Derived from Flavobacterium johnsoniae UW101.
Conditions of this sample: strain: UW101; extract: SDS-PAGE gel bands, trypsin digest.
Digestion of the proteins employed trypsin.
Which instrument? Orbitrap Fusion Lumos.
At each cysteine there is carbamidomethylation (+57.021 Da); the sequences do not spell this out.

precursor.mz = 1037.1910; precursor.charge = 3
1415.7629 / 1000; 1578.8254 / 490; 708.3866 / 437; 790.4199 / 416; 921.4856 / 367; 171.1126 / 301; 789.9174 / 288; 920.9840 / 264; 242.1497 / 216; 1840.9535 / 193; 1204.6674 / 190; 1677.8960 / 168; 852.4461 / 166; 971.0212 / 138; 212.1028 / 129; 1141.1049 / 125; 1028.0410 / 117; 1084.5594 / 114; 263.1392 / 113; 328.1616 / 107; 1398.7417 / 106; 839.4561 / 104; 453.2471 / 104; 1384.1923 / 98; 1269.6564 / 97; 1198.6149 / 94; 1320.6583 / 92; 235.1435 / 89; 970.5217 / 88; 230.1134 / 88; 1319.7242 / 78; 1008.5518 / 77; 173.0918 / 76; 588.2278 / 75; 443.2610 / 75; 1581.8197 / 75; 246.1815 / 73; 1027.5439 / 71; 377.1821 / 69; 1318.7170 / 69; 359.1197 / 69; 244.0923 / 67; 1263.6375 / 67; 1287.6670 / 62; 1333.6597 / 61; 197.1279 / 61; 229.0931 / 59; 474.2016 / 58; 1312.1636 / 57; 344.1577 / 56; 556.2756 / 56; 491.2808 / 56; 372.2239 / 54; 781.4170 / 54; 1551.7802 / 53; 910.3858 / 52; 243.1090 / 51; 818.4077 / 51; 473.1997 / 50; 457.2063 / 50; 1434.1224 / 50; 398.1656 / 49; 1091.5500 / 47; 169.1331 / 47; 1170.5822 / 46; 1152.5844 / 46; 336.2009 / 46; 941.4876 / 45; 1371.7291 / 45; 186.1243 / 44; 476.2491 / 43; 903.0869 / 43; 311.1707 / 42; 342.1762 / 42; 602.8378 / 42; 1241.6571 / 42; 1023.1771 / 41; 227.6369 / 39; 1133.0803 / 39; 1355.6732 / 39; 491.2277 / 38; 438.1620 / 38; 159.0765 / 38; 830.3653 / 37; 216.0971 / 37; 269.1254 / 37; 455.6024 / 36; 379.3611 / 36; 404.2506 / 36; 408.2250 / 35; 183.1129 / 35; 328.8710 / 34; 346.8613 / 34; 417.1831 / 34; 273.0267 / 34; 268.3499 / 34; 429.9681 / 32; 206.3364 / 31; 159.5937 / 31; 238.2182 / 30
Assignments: y2 = 246.1815 | y4 = 404.2506 | y5 = 491.2808 | y8 = 852.4461 | y9 = 1008.5518 | y11 = 1204.6674 | y11++ = 602.8378 | y12 = 1318.7170 | y13 = 1415.7629 | y13++ = 708.3866 | y14 = 1578.8254 | y14++ = 789.9174 | y15 = 1677.8960 | y15++ = 839.4561 | y16 = 1840.9535 | y16++ = 920.9840 | y17++ = 970.5217 | y18++ = 1027.5439 | y19++ = 1084.5594 | y20++ = 1141.1049 | y21++ = 1198.6149 | y24++ = 1355.6732 | y25++ = 1384.1923 | b2 = 171.1126 | b3 = 242.1497 | y13-NH3 = 1398.7417 | b6-H2O = 453.2471 | internal TG = 159.0765 | internal PV-CO = 169.1331 | internal AT = 173.0918 | internal PV = 197.1279 | internal PN = 212.1028 | internal NE-CO = 216.0971 | internal NN = 229.0931 | internal ATG = 230.1134 | internal VY-CO = 235.1435 | internal GAN = 243.1090 | internal NE = 244.0923 | internal VY = 263.1392 | internal NPV = 311.1707 | internal NNV = 328.1616 | internal LNN = 342.1762 | internal TGAN = 344.1577 | internal NED = 359.1197 | internal NVY = 377.1821 | internal PNPV = 408.2250 | internal DLNN = 457.2063 | internal NVYV = 476.2491 | internal NNVY = 491.2277 | y14++ iso1 = 790.4199 | y16++ iso1 = 921.4856 | y17++ iso1 = 971.0212 | y18++ iso1 = 1028.0410 | y12 iso1 = 1319.7242
Sequences that fit:
- GIATGANEDLNNVYVYPNPVRPTYSGTVK (99%)
Mods: none; Formula: C138H213N37O45; Theoretical neutral mass: 3108.5516 Da; Error: -0.1 ppm; Backbone bonds with an ion: 20 of 28; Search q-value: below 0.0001; From protein: Periplasmic ligand-binding sensor protein (Fjoh_0707, A5FM32); Residues: 664-692; Taxon: Flavobacterium johnsoniae; Neutral mass: 3108.551 Da